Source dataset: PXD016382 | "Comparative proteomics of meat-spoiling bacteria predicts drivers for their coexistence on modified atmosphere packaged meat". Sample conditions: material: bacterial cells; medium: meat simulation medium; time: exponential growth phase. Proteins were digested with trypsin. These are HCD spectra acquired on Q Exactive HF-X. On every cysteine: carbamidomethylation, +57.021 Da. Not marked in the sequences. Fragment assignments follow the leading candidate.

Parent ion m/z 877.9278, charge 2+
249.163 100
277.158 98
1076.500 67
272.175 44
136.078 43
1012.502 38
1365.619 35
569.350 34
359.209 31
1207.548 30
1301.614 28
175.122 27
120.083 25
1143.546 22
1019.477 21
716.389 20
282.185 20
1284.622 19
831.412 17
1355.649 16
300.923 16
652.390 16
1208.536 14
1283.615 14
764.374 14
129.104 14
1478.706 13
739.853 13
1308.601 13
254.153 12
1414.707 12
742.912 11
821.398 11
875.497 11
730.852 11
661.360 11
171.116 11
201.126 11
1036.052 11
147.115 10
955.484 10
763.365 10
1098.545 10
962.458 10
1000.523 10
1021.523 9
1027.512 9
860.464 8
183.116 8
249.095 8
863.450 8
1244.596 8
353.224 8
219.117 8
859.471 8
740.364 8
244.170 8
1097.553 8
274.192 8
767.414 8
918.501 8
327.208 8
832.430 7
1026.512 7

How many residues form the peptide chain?
It contains 16 residues.

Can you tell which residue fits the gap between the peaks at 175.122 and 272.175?
The two peaks differ by 97.053; this matches proline (P), residue mass 97.053.

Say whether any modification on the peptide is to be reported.
Yes, record oxidation on M11.

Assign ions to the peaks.
175.122	y1
272.175	y2
359.209	y3
569.350	y5
716.389	y6
831.412	y7
962.458	y8
1019.477	y9
1076.500	y10
1207.548	y11
1308.601	y12
1365.619	y13
1478.706	y14
739.853	y14^2
277.158	b2
652.390	y6-CH4SO
767.414	y7-CH4SO
955.484	y9-CH4SO
1012.502	y10-CH4SO
1143.546	y11-CH4SO
1244.596	y12-CH4SO
1301.614	y13-CH4SO
1414.707	y14-CH4SO
730.852	y14-H2O^2
249.163	a2
171.116	IG internal
183.116	LS-H2O internal
201.126	LS internal
136.078	Y immonium

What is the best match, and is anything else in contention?
- YIIGTMGGMDM(+15.99)PLSPR, 0.99

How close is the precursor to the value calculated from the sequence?
Computed m/z 877.9173, giving +11.9 ppm error.

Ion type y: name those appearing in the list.
y1, y2, y3, y5, y6, y7, y8, y9, y10, y11, y12, y13 and y14.

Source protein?
Peptidase M16 (CNY62_03405, A0A1D2KBB4, Brochothrix thermosphacta), residues 887 to 902 (shared; other genes: 1).

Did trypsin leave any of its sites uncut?
No missed sites.